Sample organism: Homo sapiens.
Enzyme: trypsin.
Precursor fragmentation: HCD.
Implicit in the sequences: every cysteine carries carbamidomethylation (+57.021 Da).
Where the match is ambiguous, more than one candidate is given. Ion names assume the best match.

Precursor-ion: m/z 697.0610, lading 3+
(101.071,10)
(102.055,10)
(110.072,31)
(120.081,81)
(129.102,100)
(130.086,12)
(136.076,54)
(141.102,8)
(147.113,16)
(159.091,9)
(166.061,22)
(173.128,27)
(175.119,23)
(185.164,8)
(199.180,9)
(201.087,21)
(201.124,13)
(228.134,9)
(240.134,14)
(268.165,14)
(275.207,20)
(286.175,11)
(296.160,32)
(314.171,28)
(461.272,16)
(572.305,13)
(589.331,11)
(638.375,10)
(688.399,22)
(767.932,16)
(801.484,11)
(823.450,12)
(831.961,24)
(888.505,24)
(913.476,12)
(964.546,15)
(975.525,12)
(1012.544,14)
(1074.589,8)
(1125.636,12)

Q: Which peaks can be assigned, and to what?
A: 101.071 immonium Q, 102.055 immonium E, 129.102 y1-H2O, 130.086 y1-NH3, 136.076 immonium Y, 147.113 y1, 173.128 internal SL-CO, 201.087 b2, 201.124 internal SL, 228.134 internal VQ, 275.207 y2, 286.175 a3, 296.160 b3-H2O, 314.171 b3, 461.272 y4, 572.305 y5-NH3, 589.331 y5, 688.399 y6, 767.932 y13^2, 801.484 y7, 823.450 y14-NH3^2, 831.961 y14^2, 888.505 y15^2, 913.476 b8, 964.546 y8, 1012.544 b9, 1125.636 b10

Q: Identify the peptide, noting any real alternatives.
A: [+42.0106]-ASLLQSDRVLYLVQGEKK - firm, 99%

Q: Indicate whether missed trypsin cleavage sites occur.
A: n = 2; after R8 and K17.

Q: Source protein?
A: Dynactin subunit 4 (DCTN4, Q9UJW0), residues 2 to 19.